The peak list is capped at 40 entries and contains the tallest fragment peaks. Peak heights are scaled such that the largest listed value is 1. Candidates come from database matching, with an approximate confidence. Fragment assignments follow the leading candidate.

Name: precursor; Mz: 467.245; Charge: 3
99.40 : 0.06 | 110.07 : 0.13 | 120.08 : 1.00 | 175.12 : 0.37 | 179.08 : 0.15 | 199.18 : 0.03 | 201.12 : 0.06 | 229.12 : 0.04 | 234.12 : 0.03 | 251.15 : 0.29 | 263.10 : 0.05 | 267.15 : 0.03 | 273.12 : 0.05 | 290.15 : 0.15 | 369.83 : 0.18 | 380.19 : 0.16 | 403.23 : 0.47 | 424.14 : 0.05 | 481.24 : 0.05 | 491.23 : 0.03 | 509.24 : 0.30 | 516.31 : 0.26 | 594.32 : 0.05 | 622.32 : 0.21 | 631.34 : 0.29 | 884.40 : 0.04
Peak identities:
immonium H: 110.07
immonium F: 120.08
y(1): 175.12
int DI-CO: 201.12
int DI: 229.12
b(2): 251.15
int FD: 263.10
y(2)-NH3: 273.12
y(2): 290.15
b(3): 380.19
y(3): 403.23
a(4): 481.24
b(4)-H2O: 491.23
b(4): 509.24
y(4): 516.31
a(5): 594.32
b(5): 622.32
y(5): 631.34
b(7): 884.40
Proposed peptide: IHEEIFDIIDR (prob. 99%)
Modifications: none
Monoisotopic mass: 1398.7143 Da
Bonds covered: 9 of 10
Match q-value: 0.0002
From protein: Tubulin gamma chain (tubg1.S, Q5PQ98)
Taxon: Xenopus laevis
Stretches of unproven order: I1-H2

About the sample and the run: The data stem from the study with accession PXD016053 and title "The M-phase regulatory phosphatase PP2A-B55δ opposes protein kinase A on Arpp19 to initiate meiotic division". The sample is from Xenopus laevis. Proteolytic enzyme: trypsin. Acquisition was done on Q Exactive Plus.